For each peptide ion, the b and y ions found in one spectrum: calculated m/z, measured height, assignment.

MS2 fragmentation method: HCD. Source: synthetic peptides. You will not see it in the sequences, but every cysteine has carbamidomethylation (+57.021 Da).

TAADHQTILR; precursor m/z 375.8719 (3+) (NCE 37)
173.092 23 b2
175.119 89 y1
244.129 1 b3
288.203 25 y2
384.230 24 y6++
401.287 21 y3
441.743 5 y7++
477.262 4 y8++
502.335 87 y4
512.780 2 y9++
624.274 3 b6
630.393 100 y5
767.452 17 y6
882.479 6 y7
953.516 1 y8

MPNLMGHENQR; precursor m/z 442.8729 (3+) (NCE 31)
175.119 33 y1
342.165 25 y5++
343.143 5 b3
370.675 35 y6++
417.220 26 y3
436.196 47 y7++
492.738 46 y8++
546.263 36 y4
549.759 55 y9++
598.285 100 y10++
683.322 17 y5
740.343 73 y6
871.384 64 y7
984.468 14 y8

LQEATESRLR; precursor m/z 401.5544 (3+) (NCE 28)
175.119 8 y1
242.150 9 b2
266.172 8 y4++
288.203 2 y2
381.217 6 y6++
416.735 19 y7++
481.257 100 y8++
545.286 45 y9++

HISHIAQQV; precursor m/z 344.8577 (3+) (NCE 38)
118.086 17 y1
238.124 25 b4++
251.150 49 b2
294.666 27 b5++
330.185 16 b6++
338.182 38 b3
475.241 100 b4
588.325 8 b5

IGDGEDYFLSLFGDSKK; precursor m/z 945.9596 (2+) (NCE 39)
147.113 29 y1
171.113 25 b2
275.208 47 y2
286.140 25 b3
343.161 9 b4
362.240 99 y3
472.204 17 b5
477.267 33 y4
534.288 100 y5
587.231 18 b6
681.357 99 y6
750.294 4 b7
794.441 42 y7
881.473 100 y8
897.362 3 b8
994.557 61 y9
1141.625 49 y10
1304.688 14 y11
1419.715 12 y12
1548.758 3 y13

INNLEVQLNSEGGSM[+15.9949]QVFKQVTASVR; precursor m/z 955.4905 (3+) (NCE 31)
175.119 25 y1
228.134 100 b2
274.187 7 y2
342.177 100 b3
361.219 18 y3
432.257 14 y4
444.767 4 y8++
455.261 28 b4
533.304 36 y5
584.304 27 b5
632.373 21 y6
683.372 12 b6
705.382 3 y12++
748.898 7 y13++
760.431 34 y7
777.409 12 y14++
805.920 23 y15++
811.431 9 b7
870.441 15 y16++
888.526 20 y8
913.957 32 y17++
970.978 61 y18++
1027.520 44 y19++
1035.595 41 y9
1091.550 48 y20++
1134.663 11 y10
1141.084 40 y21++
1205.605 32 y22++
1262.147 8 y23++
1319.169 4 y24++
1610.832 6 y15

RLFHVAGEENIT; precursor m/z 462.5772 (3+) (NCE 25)
120.066 22 y1
233.150 2 y2
270.192 1 b2
277.664 3 b4++
327.198 4 b5++
362.716 4 b6++
391.227 4 b7++
417.261 2 b3
455.748 17 b8++
520.270 38 b9++
554.320 9 b4
577.291 100 b10++
633.833 7 b11++
653.388 8 b5
724.425 6 b6
781.447 1 b7
910.489 2 b8
1039.532 3 b9
1153.575 5 b10

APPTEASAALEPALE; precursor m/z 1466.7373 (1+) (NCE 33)
148.060 2 y1
169.097 28 b2
261.145 11 y2
266.150 5 b3
332.182 2 y3
367.198 6 b4
429.234 37 y4
496.240 100 b5
558.277 2 y5
567.277 32 b6
654.309 52 b7
725.346 93 b8
796.384 61 b9
909.468 27 b10
1038.510 24 b11
1135.563 1 b12
1206.600 1 b13
1319.684 1 b14
1395.700 2 y14

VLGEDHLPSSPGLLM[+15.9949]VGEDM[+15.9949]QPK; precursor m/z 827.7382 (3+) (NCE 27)
147.113 11 y1
213.160 12 b2
244.166 18 y2
651.310 12 b6
651.838 23 b13++
708.380 16 b14++
723.852 17 y13++
763.329 16 y6
764.394 49 b7
781.898 12 b15++
820.351 100 y7
919.419 52 y8
984.482 11 y18++
1035.510 13 b10
1066.454 31 y9
1189.585 15 b12
1302.669 20 b13